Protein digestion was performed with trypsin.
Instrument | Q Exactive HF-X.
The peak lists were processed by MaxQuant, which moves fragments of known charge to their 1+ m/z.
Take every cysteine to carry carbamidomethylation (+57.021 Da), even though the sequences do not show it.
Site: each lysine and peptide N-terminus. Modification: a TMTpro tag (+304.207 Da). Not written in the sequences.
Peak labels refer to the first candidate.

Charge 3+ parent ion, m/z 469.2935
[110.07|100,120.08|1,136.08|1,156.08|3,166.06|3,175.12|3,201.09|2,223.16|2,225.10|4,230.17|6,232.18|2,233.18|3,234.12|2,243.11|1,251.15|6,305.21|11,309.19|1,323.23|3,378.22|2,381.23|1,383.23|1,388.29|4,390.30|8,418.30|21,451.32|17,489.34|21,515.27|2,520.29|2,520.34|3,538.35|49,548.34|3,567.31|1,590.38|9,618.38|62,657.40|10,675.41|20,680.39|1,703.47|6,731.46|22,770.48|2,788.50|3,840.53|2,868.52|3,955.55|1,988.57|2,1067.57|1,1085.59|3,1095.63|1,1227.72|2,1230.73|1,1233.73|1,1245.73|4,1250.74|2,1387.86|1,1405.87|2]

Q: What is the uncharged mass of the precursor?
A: Taking the proton mass 1.00728 off the m/z and then multiplying by 3 gives 1404.859 Da.

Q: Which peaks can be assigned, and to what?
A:
mz,ion
451.32,y1
538.35,y2
675.41,y3
788.50,y4
988.57,y6
418.30,b1
489.34,b2
618.38,b3
731.46,b4
868.52,b5
955.55,b6
520.34,y2-H2O
657.40,y3-H2O
770.48,y4-H2O
390.30,a1
590.38,a3
703.47,a4
840.53,a5
1405.87,prec
201.09,internal AE
223.16,internal LH-CO
225.10,internal HS
251.15,internal LH
110.07,Imm-H
305.21,intact tag

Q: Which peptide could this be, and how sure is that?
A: IAELHSK
Certainty: very strong, 99%
Other possibilities: -

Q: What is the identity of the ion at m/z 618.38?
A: m/z 618.38: b3, the first 3 residues (IAE), charge 1+.

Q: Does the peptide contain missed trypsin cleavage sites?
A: No.

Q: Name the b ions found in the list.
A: b1, b2, b3, b4, b5 and b6.